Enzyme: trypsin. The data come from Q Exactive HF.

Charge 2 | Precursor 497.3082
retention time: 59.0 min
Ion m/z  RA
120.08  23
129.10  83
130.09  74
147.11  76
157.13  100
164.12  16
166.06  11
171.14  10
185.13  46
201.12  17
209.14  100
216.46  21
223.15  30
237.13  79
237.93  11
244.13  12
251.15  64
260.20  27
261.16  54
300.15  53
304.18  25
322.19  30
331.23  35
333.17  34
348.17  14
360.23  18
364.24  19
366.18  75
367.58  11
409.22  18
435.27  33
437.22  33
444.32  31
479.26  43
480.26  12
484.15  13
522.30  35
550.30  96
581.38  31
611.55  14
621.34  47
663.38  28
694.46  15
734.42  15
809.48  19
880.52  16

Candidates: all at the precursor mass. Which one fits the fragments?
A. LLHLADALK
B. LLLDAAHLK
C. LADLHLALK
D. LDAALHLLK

C, i.e. LADLHLALK. b and y ions that find a matching peak: 7 for A, 4 for B, 13 for C and 7 for D.

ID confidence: secure
Marked peaks: 129.10 y_1-H2O, 130.09 y_1-NH3, 147.11 y_1, 157.13 a_2, 185.13 b_2, 260.20 y_2, 300.15 b_3, 322.19 internal-HLA, 331.23 y_3, 364.24 internal-LHL, 366.18 internal-DLH, 435.27 internal-LHLA, 437.22 internal-ADLH, 444.32 y_4, 479.26 internal-DLHL, 522.30 a_5, 550.30 b_5, 581.38 y_5, 663.38 b_6, 694.46 y_6, 734.42 b_7, 809.48 y_7, 880.52 y_8